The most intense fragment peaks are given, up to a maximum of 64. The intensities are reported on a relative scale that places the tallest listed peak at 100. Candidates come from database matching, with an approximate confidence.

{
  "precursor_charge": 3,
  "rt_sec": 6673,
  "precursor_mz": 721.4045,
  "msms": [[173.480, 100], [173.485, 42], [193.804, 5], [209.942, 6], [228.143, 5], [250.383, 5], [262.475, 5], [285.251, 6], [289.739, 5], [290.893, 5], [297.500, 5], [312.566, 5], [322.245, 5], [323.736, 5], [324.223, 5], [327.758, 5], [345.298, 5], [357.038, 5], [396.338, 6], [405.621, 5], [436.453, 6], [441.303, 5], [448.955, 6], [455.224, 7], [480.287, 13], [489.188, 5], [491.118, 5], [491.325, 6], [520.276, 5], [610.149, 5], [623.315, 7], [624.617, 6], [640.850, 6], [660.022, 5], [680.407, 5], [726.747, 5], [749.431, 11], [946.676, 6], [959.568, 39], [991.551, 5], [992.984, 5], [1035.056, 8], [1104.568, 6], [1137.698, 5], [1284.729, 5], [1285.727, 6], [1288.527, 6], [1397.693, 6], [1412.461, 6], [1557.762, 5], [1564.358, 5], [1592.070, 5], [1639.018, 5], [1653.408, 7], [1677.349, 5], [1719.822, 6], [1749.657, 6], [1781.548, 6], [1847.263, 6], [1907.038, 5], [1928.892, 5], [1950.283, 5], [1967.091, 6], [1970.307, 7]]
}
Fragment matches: 749.431 -> y7, 959.568 -> y9, 480.287 -> y9(2+), 1284.729 -> y12, 1907.038 -> y19, 1104.568 -> b12, 1285.727 -> y12 iso1
Proposed peptide: ALAPAPGTAQPEVPIVTGFLGR [60%]
Neutral mass: 2161.192 Da

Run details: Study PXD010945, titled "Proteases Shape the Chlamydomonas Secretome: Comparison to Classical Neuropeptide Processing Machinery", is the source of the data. The sample under study is from Chlamydomonas reinhardtii. Sample conditions: material: soluble secretome of mating gametes; extract: SDS-PAGE gel slice, tryptic digest. Cleaved with trypsin. Precursors were fragmented using HCD; instrument: Orbitrap Fusion.